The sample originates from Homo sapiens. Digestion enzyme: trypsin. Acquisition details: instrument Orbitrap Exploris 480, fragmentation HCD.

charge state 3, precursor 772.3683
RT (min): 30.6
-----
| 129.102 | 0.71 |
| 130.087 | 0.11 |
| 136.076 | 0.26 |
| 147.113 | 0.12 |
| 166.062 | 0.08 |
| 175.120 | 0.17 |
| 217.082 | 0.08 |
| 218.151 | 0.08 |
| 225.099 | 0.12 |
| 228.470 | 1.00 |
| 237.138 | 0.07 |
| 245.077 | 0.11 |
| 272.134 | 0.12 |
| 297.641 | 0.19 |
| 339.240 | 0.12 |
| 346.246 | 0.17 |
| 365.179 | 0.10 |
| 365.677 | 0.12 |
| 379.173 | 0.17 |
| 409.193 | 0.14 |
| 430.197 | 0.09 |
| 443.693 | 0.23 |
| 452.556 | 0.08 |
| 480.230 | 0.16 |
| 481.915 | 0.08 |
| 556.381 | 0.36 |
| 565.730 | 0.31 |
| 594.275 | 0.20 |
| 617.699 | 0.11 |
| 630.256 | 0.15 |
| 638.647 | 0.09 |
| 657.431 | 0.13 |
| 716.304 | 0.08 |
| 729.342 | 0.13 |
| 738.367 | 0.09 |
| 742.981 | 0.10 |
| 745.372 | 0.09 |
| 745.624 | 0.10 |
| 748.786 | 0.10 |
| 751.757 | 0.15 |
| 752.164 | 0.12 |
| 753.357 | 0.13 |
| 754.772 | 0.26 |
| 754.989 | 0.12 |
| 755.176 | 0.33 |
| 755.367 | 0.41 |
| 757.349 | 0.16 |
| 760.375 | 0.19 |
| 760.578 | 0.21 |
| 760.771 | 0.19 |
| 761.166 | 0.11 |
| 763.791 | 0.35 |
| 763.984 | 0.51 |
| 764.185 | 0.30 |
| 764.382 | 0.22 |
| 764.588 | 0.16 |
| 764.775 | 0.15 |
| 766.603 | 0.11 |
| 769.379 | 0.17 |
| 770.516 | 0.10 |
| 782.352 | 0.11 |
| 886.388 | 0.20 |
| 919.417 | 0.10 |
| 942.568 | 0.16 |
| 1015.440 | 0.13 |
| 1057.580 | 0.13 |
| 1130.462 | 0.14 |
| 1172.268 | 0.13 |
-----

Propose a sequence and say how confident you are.
RDHANYEEDENGDITPIKAK
Probability: 99%

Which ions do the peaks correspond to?
m/z 129.102: y1-18
m/z 130.087: y1-17
m/z 136.076: imm Y
m/z 147.113: y1
m/z 218.151: y2
m/z 272.134: b2
m/z 297.641: b5(2+)
m/z 339.240: int PIK
m/z 346.246: y3
m/z 379.173: b6(2+)
m/z 409.193: b3
m/z 443.693: b7(2+)
m/z 480.230: b4
m/z 556.381: y5
m/z 565.730: b9(2+)
m/z 594.275: b5
m/z 630.256: b10(2+)
m/z 657.431: y6
m/z 729.342: a6
m/z 757.349: b6
m/z 764.775: b13-17(2+)
m/z 770.516: y7
m/z 886.388: b7
m/z 942.568: y9
m/z 1015.440: b8
m/z 1130.462: b9

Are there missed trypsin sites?
After R1 and K18; 2 in total.

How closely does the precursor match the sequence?
The m/z should be 772.3681 in theory, so the error is +0.2 ppm.

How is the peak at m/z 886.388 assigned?
m/z 886.388 is due to b7, that is, the first 7 residues (RDHANYE), charge 1+.